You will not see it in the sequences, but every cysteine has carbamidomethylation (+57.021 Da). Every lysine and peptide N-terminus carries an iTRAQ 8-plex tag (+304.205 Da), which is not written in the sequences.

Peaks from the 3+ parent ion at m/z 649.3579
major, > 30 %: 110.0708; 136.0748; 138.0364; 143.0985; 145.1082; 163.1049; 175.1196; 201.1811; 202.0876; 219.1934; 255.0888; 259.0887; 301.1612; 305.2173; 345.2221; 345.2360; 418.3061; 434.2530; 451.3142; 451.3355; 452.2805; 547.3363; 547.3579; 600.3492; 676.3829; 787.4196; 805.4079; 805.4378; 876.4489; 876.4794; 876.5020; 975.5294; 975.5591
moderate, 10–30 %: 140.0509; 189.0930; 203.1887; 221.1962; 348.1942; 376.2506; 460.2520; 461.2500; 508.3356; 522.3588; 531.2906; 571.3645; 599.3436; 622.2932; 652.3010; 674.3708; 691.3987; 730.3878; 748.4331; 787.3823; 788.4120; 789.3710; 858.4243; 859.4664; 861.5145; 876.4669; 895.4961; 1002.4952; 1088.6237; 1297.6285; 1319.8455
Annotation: 175.1196 (y1), 345.2221 (y3), 460.2520 (y4), 531.2906 (y5), 730.3878 (y8), 787.4196 (y9), 434.2530 (b1), 547.3363 (b2), 676.3829 (b3), 805.4378 (b4), 876.4669 (b5), 975.5294 (b6), 1088.6237 (b7)
Proposed peptide: ELEEAVLAGGAAAN[Deamidated]AVR (confidence 98%)
Modified residues: deamidation on N14; Calculated monoisotopic mass: 1945.0423 Da; Mass error: +4.9 ppm; Intensity explained: 26%; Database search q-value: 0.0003; Neutral mass: 1945.052 Da

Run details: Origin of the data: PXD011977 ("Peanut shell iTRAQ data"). Organism: Arachis hypogaea. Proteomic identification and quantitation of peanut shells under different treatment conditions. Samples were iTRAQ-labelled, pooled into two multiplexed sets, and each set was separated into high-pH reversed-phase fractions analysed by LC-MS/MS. Sample details: run type: fraction series; material: shell; extract: high-pH reversed-phase peptide fraction; itraq channels: mixed treatment conditions. Digested with trypsin. Instrument for these spectra: TripleTOF 5600.